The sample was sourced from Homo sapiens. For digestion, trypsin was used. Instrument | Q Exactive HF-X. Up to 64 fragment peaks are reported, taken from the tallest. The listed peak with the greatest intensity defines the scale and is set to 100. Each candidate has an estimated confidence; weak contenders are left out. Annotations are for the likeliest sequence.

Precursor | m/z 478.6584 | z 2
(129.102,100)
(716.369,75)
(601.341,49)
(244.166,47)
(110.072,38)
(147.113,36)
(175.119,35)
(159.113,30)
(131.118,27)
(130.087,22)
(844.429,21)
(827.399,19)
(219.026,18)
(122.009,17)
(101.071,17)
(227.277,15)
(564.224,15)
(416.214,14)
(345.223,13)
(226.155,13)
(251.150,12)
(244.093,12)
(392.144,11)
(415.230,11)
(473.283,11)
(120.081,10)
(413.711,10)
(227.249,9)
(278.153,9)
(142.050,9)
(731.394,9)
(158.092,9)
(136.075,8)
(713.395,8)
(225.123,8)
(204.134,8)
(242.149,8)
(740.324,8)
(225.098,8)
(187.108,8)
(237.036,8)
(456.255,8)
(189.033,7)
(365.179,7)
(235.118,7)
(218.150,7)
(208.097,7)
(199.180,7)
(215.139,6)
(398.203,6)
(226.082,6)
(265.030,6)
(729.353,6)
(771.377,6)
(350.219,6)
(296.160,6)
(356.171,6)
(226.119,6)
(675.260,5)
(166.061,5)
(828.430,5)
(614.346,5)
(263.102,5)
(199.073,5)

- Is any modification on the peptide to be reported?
  Yes. Modification list: methylthio (MMTS) blocking on C1 and methylthio (MMTS) blocking on C4.

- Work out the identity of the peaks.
  y1 +K 147.113 | y2 +P 244.166 | y4 +GN 415.230 | y5 +C[Methylthio] 564.224 | b2 +C[Methylthio]D 265.030 | y1-H2O 129.102 | y1-NH3 130.087 | y2-H2O 226.155 | y4-NH3 398.203 | y6-NH3 675.260 | a1 122.009 | a2 237.036 | imm(Q) 101.071

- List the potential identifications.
  C[Methylthio]DQC[Methylthio]GNPK (98%)